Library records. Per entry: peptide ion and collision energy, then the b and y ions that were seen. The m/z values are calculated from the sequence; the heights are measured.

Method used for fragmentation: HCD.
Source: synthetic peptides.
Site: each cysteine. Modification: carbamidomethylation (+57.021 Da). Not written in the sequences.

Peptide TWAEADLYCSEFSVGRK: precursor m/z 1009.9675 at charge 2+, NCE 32
(147.1128,50) y1
(288.1343,1000) b2
(359.1714,440) b3
(360.2354,260) y3
(459.3038,70) y4
(488.2140,200) b4
(546.3358,240) y5
(559.2511,50) b5
(616.7900,50) y10++
(673.3321,80) y11++
(674.2780,130) b6
(693.4042,250) y6
(730.8456,40) y12++
(766.3641,100) y13++
(787.3621,60) b7
(822.4468,130) y7
(830.8854,70) y14++
(866.4040,270) y15++
(909.4789,310) y8
(950.4254,50) b8
(959.4436,70) y16++
(1069.5095,710) y9
(1232.5729,860) y10
(1345.6569,530) y11
(1460.6838,480) y12
(1531.7209,430) y13
(1660.7635,250) y14
(1731.8007,380) y15

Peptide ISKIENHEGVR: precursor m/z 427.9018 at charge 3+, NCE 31
(175.1190,180) y1
(201.1234,90) b2
(274.1874,10) y2
(299.1588,100) y5++
(329.2183,110) b3
(331.2088,300) y3
(356.1803,120) y6++
(411.7271,320) b7++
(420.7016,120) y7++
(442.3024,10) b4
(460.2514,290) y4
(476.2484,10) b8++
(477.2436,600) y8++
(504.7591,20) b9++
(541.2911,420) y9++
(554.2933,10) b10++
(584.8071,1000) y10++
(597.3104,140) y5
(685.3879,10) b6
(711.3533,190) y6
(840.3959,290) y7
(953.4799,220) y8

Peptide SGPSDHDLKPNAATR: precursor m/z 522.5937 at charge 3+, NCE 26
(145.0608,143) b2
(175.1190,29) y1
(242.1135,29) b3
(315.1719,1000) y6++
(347.2037,57) y3
(379.2194,143) y7++
(418.2408,143) y4
(435.7614,486) y8++
(444.1725,86) b5
(469.2223,229) b9++
(493.2749,114) y9++
(517.7487,57) b10++
(532.2838,143) y5
(561.8044,543) y10++
(581.2314,57) b6
(619.3178,314) y11++
(629.3365,971) y6
(662.8339,457) y12++
(696.2584,371) b7
(711.3602,628) y13++
(739.8710,114) y14++
(757.4315,29) y7
(809.3424,257) b8
(870.5156,29) y8
(937.4374,200) b9

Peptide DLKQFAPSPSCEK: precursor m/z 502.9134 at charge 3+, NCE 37
(147.1128,60) y1
(229.1183,70) b2
(243.1396,10) b4++
(276.1554,40) y2
(310.6391,150) y5++
(357.2133,100) b3
(402.6815,60) y7++
(436.1860,280) y3
(485.2718,290) b4
(523.2181,310) y4
(620.2708,1000) y5
(632.3402,230) b5
(703.3774,80) b6
(707.3029,300) y6
(804.3557,330) y7